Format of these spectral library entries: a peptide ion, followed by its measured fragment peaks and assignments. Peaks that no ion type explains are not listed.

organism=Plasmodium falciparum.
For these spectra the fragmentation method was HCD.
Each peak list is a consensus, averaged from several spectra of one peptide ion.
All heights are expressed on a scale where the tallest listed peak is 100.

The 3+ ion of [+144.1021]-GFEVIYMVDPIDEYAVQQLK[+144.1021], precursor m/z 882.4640
136.076(57) imm Y
145.109(10) cleaved tag
183.150(29) internal PI-CO
185.092(6) internal DP-CO
201.124(5) internal EV-CO
211.145(13) internal PI
213.087(6) internal DP
217.082(4) internal DE-CO
228.135(9) internal VQ
229.119(5) internal EV
235.108(5) internal YA
242.150(5) internal QL
245.077(12) internal DE
257.125(6) internal QQ
267.117(5) internal YM-CO
291.215(79) y1
293.114(4) internal EY
295.112(5) internal YM
326.172(36) internal DPI
346.143(8) internal MVD
349.200(6) b2
404.300(45) y2
408.141(7) internal DEY
427.229(8) internal AVQQ
441.199(12) internal DPID
450.248(5) a3
455.215(19) internal PIDE
478.243(55) b3
479.180(6) internal DEYA
509.207(4) internal YMVD
514.349(8) y3-H2O
515.332(20) y3-NH3
532.359(16) y3
549.317(12) a4
577.312(100) b4
618.279(4) internal PIDEY
642.407(10) y4-H2O
643.392(25) y4-NH3
660.418(24) y4
662.402(6) a5
689.316(4) internal PIDEYA
690.396(93) b5
759.486(27) y5
825.465(8) a6
830.524(27) y6
853.460(62) b6
984.501(23) b7
993.587(12) y7
1083.569(11) b8
1198.595(21) b9
1237.656(12) y9
Confidence in the match: firm, 99%